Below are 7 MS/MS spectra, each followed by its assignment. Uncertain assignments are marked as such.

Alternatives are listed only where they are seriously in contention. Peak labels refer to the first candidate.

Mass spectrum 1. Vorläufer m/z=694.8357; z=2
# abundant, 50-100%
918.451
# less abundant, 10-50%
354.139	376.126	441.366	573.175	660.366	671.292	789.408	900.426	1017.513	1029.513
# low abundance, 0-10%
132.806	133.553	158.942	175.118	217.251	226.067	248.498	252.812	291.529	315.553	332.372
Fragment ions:
175.118	y1
660.366	y6
789.408	y7
918.451	y8
1017.513	y9
354.139	b3-H2O
Candidates:
  ENQVEEATELAR, very likely
PTMs: none

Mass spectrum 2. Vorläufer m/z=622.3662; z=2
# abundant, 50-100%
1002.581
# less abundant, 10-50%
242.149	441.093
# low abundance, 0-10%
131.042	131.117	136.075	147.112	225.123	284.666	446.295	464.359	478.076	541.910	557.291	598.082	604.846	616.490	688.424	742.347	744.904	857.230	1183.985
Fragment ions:
147.112	y1
446.295	y4
688.424	y6
1002.581	y9
242.149	b2
225.123	b2-NH3
Candidates:
  LQSNLLEVTVK, very likely
PTMs: none; Protein's organism: Arabidopsis thaliana

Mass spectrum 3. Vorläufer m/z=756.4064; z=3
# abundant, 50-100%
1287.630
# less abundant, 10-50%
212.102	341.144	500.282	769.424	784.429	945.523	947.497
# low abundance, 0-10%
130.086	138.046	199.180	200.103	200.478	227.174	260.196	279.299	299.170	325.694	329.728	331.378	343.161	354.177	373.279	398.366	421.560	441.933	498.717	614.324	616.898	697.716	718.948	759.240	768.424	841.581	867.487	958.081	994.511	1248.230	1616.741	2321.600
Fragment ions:
500.282	y4
614.324	y5
784.429	y7
947.497	y8
1287.630	y11
299.170	b3
768.424	b8
867.487	b9
130.086	y1-NH3
199.180	LL-CO internal
200.103	AQ internal
212.102	PN internal
227.174	LL internal
341.144	PNE internal
343.161	ADGV internal
354.177	PQQ internal
Candidates:
  VAQLLADGVIPNEYGINPQQK, very likely
PTMs: none

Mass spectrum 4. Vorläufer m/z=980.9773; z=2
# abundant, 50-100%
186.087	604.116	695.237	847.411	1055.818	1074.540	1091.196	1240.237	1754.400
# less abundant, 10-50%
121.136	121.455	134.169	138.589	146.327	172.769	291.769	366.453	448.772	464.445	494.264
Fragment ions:
847.411	y7
1074.540	y9
186.087	b2
Candidates:
  ANLTTEEQNLEETQNVK, toss-up

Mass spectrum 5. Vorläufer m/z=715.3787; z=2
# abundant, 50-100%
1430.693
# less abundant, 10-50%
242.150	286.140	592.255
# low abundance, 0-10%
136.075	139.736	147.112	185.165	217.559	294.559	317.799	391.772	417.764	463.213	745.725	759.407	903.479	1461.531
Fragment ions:
147.112	y1
463.213	y4
592.255	y5
903.479	y8
242.150	b2
286.140	DGL internal
Candidates:
  LQDGLVVLENDSK, very likely
PTMs: none

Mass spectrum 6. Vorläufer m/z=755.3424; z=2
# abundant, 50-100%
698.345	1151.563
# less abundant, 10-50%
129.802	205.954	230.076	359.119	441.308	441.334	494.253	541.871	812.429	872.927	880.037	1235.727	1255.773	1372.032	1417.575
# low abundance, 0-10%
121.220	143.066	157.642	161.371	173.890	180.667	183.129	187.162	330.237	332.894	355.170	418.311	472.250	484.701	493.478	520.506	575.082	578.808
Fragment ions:
472.250	y4
698.345	y6
1151.563	y10
230.076	b2
359.119	b3
Candidates:
  NDEPDQLPEPAER, very likely
PTMs: none

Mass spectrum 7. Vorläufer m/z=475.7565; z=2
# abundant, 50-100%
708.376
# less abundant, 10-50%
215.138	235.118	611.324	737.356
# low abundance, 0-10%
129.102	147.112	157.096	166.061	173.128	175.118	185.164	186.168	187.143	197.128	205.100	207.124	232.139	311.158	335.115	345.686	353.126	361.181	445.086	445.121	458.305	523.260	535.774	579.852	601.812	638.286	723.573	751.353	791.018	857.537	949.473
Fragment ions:
175.118	y1
232.139	y2
361.181	y3
611.324	y5
708.376	y6
345.686	y6-H2O++
215.138	a2
207.124	PH-CO internal
235.118	PH internal
Candidates:
  EIPHLEGR, very likely
PTMs: none

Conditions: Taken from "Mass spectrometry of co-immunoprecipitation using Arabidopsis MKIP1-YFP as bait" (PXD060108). Taxonomy: Arabidopsis thaliana. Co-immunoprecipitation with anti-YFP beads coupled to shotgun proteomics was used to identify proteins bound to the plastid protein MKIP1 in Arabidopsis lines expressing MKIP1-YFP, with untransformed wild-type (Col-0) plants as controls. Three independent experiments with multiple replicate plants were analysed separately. The digestion used trypsin. Acquired on Q Exactive. These are deconvoluted peaks, so an ion of higher charge, the precursor included, can appear at its 1+ m/z.